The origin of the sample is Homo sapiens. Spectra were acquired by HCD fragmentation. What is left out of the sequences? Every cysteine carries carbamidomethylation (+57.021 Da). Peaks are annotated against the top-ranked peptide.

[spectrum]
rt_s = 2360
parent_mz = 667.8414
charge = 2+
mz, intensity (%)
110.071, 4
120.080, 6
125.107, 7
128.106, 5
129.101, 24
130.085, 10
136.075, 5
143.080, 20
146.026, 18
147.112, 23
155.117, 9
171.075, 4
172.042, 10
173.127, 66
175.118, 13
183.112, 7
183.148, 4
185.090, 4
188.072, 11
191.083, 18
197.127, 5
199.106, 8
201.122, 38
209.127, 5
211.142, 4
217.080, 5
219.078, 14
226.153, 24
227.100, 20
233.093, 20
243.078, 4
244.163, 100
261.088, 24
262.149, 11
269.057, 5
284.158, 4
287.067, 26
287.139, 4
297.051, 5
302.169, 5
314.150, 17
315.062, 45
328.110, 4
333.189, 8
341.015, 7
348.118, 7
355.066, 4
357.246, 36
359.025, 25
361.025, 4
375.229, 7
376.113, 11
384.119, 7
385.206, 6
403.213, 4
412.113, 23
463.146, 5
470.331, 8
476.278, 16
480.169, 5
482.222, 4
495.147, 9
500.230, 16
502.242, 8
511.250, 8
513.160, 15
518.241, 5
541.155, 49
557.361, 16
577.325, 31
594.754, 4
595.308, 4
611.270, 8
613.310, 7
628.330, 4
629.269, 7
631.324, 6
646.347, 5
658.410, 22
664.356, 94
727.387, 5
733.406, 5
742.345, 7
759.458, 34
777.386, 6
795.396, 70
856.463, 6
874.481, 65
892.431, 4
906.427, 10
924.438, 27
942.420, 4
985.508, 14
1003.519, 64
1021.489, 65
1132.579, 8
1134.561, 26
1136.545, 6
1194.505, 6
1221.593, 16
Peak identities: 244.163 y2, 173.127 a2, 874.481 y8, 1003.519 y9, 201.122 b2, 357.246 y3, 759.458 y7, 1134.561 y10, 129.101 y1-H2O, 226.153 y2-H2O, 147.112 y1, 658.410 y6, 314.150 b3-H2O, 557.361 y5, 1221.593 y11, 985.508 y9-H2O, 376.113 int MED, 130.085 y1-NH3, 470.331 y4, 183.112 b2-H2O, 348.118 int SME, 856.463 y8-H2O, 463.146 int SMED, 302.169 int TSI, 284.158 int TSI-H2O, 403.213 int TTSI
Match: LSMEDTTSILPK (prob. 99%)
Mods: none
Molecular formula: C57H99N13O21S
Calculated monoisotopic mass: 1333.6799 Da
Precursor mass error: -8.7 ppm
Bonds covered: 11 of 11
From protein: Protein FAM131B (FAM131B, Q86XD5)
Protein's organism: Homo sapiens
Measured neutral mass: 1333.668 Da
Order not shown by the fragments: none